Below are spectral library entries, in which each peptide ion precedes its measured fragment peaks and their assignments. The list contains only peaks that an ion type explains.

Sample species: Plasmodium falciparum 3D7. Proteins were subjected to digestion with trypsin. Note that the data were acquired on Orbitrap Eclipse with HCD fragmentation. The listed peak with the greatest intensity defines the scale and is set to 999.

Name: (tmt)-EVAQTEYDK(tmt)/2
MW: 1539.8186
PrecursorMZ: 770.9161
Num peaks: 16
136.0757 35 Imm-Y
230.1701 999 intact tag
331.2179 196 a1
359.2129 467 b1
376.2758 426 y1
430.2865 96 a2
458.2814 213 b2
491.3027 57 y2
529.3185 138 b3
629.3839 36 a4
654.3655 62 y3
657.3770 110 b4
758.4243 46 b5
884.4561 34 y5
887.4666 51 b6
888.4698 53 b6 M+1
Estimated confidence: 99%

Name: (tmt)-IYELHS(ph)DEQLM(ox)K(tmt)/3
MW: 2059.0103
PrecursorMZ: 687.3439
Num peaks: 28
110.0713 642 Imm-H
136.0757 44 Imm-Y
230.1701 848 intact tag
315.2593 129 a1
343.2542 246 b1
376.2757 412 y1
443.2553 80 b5++
459.3128 533 y2-CH4SO
477.7659 87 b6-H3PO4++
506.3174 193 b2
523.3112 139 y2
535.2795 527 b7-H3PO4++
572.3967 324 y3-CH4SO
584.2679 79 b7++
599.8011 266 b8-H3PO4++
607.3652 180 a3
635.3599 999 b3
636.3962 61 y3
648.7892 51 b8++
663.8298 265 b9-H3PO4++
700.4554 140 y4-CH4SO
720.4491 126 a4
748.4437 589 b4
829.4976 94 y5-CH4SO
857.5071 43 a5
885.5026 46 b5
944.5239 52 y6-CH4SO
1069.5509 49 b7-H3PO4
Estimated confidence: 99%

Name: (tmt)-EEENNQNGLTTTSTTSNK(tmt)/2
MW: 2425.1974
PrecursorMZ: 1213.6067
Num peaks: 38
229.0929 13 internal-NN
230.1700 999 intact tag
331.2177 182 a1
359.2126 283 b1
376.2756 174 y1
460.2602 153 a2
473.2922 25 y2-NH3
488.2550 247 b2
490.3182 98 y2
577.3505 121 y3
589.3025 109 a3
617.2975 160 b3
678.3976 71 y4
703.3450 58 a4
731.3401 113 b4
779.4454 32 y5
817.3876 66 a5
828.3558 27 b5-NH3
845.3824 121 b5
866.4764 62 y6
945.4455 41 a6
956.4161 17 b6-NH3
967.5239 48 y7
973.4407 74 b6
1059.4901 15 a7
1068.5695 35 y8
1070.4579 22 b7-NH3
1087.4829 44 b7
1088.4819 46 b7 M+1
1116.5067 12 a8
1127.4845 31 b8-NH3
1144.5043 56 b8
1169.6172 31 y9
1229.5913 20 a9
1230.5945 27 a9 M+1
1240.5664 18 b9-NH3
1257.5862 18 b9
1341.6161 17 b10-NH3
Estimated confidence: 99%

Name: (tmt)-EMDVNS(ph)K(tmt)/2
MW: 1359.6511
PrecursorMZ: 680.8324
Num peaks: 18
230.1701 999 intact tag
331.2178 134 a1
359.2129 220 b1
376.2758 316 y1
445.2972 121 y2-H3PO4
462.2585 36 a2
490.2531 89 b2
559.3400 157 y3-H3PO4
605.2802 582 b3
631.8444 948 precursor-H3PO4++
658.4084 170 y4-H3PO4
676.3541 24 a4
704.3483 109 b4
773.4349 59 y5-H3PO4
790.3970 28 a5
818.3917 120 b5
887.4128 74 b6-H3PO4
904.4753 85 y6-H3PO4
Estimated confidence: 99%

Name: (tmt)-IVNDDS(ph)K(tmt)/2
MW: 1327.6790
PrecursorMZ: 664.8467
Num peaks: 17
230.1702 999 intact tag
315.2596 298 a1
343.2545 381 b1
376.2761 175 y1
414.3282 42 a2
442.3230 169 b2
445.2976 149 y2-H3PO4
528.3711 17 a3
556.3662 74 b3
560.3247 234 y3-H3PO4
615.8589 939 precursor-H3PO4++
671.3931 191 b4
675.3517 70 y4-H3PO4
786.4199 177 b5
789.3946 137 y5-H3PO4
855.4415 52 b6-H3PO4
888.4628 220 y6-H3PO4
Estimated confidence: 99%